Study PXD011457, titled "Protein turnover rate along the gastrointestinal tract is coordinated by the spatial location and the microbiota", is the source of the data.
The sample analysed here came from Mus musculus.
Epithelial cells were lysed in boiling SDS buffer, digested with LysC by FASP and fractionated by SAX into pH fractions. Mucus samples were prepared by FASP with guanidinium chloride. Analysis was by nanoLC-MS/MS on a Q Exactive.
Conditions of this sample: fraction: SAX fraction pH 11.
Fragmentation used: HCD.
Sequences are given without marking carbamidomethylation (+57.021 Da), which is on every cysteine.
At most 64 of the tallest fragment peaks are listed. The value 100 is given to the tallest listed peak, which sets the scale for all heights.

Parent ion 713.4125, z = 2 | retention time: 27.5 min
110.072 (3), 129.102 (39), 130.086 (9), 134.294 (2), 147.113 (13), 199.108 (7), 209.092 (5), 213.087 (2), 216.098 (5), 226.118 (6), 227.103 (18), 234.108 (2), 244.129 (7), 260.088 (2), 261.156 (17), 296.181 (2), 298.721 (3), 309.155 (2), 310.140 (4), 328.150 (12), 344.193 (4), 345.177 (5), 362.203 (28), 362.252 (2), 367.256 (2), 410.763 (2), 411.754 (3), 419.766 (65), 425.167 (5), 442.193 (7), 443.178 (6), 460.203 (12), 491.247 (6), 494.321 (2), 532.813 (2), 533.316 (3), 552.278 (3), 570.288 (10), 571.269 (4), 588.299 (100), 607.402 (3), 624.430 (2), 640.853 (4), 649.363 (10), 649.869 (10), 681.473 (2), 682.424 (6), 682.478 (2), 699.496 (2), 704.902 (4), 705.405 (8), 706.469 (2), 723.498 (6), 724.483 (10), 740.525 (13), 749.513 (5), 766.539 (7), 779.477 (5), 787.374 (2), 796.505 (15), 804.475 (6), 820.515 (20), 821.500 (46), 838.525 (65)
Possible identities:
1) RRVVIVDPETNK 99%
Monoisotopic mass: 1424.8100 Da | Intensity explained: 78% | Bonds covered: 7 of 11 | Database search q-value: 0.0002 | Protein: Desmoplakin (Dsp, E9Q557) | Residues: 2476-2487 | Species: Mus musculus
Peaks accounted for: y5 at 588.299 | b7 at 838.525 | b7++ at 419.766 | b7-NH3 at 821.500 | y1-H2O at 129.102 | y3 at 362.203 | b7-H2O at 820.515 | internal-PE at 227.103 | y2 at 261.156 | y1 at 147.113 | internal-PET at 328.150 | y5-H2O at 570.288 | y1-NH3 at 130.086 | internal-PETN at 442.193 | internal-PE-CO at 199.108 | y2-NH3 at 244.129 | b6 at 723.498 | y4 at 491.247 | internal-DPET at 443.178 | y3-NH3 at 345.177 | internal-PE-H2O at 209.092 | internal-TN at 216.098 | precursor-NH3++ at 704.902 | y3-H2O at 344.193 | internal-PET-H2O at 310.140 | y5-NH3 at 571.269 | b5-NH3 at 607.402 | b9++ iso1 at 533.316 | b6-NH3 at 706.469 | b6++ at 362.252 | b9++ at 532.813 | b5 at 624.430 | internal-DP at 213.087 | b2-NH3 at 296.181 | b4-NH3 at 494.321 | b7-H2O++ at 410.763